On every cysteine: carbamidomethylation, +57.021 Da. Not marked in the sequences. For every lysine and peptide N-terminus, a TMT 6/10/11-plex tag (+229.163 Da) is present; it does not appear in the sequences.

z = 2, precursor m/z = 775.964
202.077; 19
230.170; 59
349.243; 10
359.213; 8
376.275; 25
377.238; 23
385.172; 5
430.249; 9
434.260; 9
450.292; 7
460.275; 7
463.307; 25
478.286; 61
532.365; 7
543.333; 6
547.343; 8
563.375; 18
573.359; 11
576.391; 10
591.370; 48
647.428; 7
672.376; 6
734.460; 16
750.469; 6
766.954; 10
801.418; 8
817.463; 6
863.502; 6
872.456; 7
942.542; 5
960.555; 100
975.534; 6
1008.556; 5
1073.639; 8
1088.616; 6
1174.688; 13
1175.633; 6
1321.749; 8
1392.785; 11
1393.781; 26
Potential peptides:
1) FTIPESAISK (very high, 99%)
Theoretical neutral mass: 1549.9121 Da | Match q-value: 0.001
What each peak is:
- 960.555: y7
- 478.286: b2
- 230.170: whole tag
- 591.370: b3
- 376.275: y1
- 463.307: y2
- 377.238: b1
- 563.375: a3
- 734.460: y5
- 1174.688: y9
- 573.359: b3-H2O
- 349.243: a1
- 766.954: precursor-H2O++
- 576.391: y3
- 1073.639: y8
- 460.275: b2-H2O
- 647.428: y4
- 450.292: a2
- 975.534: b7
- 1088.616: b8
- 817.463: b5
- 863.502: y6
- 942.542: y7-H2O
- 385.172: PESA internal

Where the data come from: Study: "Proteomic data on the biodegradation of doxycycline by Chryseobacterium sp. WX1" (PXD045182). The biological material was derived from Chryseobacterium sp. P567. The sample: strain: WX1; material: cells; time: 24 h; medium: doxycycline degradation medium. Proteins were digested with trypsin. MS2 spectra: HCD, acquired on Orbitrap Exploris 480.